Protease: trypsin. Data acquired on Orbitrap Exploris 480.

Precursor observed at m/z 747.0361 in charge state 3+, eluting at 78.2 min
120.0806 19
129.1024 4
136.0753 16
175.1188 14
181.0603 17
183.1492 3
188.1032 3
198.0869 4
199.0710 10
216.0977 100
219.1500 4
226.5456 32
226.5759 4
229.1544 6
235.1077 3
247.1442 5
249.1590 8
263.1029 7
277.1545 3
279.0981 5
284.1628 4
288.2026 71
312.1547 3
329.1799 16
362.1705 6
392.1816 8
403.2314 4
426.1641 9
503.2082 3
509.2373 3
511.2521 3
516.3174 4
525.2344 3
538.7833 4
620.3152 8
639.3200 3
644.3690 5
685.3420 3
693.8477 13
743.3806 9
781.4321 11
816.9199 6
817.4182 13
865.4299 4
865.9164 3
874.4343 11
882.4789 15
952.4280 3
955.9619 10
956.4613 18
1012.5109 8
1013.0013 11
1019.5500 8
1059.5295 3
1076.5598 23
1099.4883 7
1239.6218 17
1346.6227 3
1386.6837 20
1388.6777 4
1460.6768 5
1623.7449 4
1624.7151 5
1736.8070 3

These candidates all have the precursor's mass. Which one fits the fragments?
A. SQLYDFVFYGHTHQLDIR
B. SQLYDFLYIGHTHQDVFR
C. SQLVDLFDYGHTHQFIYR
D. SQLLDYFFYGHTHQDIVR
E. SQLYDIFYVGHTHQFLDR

The answer is A. The matched b and y ions number 21 for A, 8 for B, 5 for C, 5 for D and 8 for E.

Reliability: high
Labelled peaks: 175.1188 -> y1 | 288.2026 -> y2 | 403.2314 -> y3 | 516.3174 -> y4 | 644.3690 -> y5 | 781.4321 -> y6 | 882.4789 -> y7 | 1019.5500 -> y8 | 1076.5598 -> y9 | 538.7833 -> y9^2+ | 1239.6218 -> y10 | 620.3152 -> y10^2+ | 1386.6837 -> y11 | 693.8477 -> y11^2+ | 743.3806 -> y12^2+ | 816.9199 -> y13^2+ | 874.4343 -> y14^2+ | 955.9619 -> y15^2+ | 1012.5109 -> y16^2+ | 216.0977 -> b2 | 329.1799 -> b3 | 1059.5295 -> y9-NH3 | 685.3420 -> y11-NH3^2+ | 865.4299 -> y14-H2O^2+ | 865.9164 -> y14-NH3^2+ | 198.0869 -> b2-H2O | 199.0710 -> b2-NH3 | 312.1547 -> b3-NH3 | 188.1032 -> a2 | 219.1500 -> FV-CO internal | 235.1077 -> DF-CO internal | 247.1442 -> FV internal | 249.1590 -> LY-CO internal | 263.1029 -> DF internal | 277.1545 -> LY internal | 279.0981 -> YD internal | 362.1705 -> DFV internal | 392.1816 -> LYD internal | 426.1641 -> YDF internal | 509.2373 -> DFVF internal | 525.2344 -> YDFV internal | 120.0806 -> Imm-F | 136.0753 -> Imm-Y | 956.4613 -> y15^2+ M+1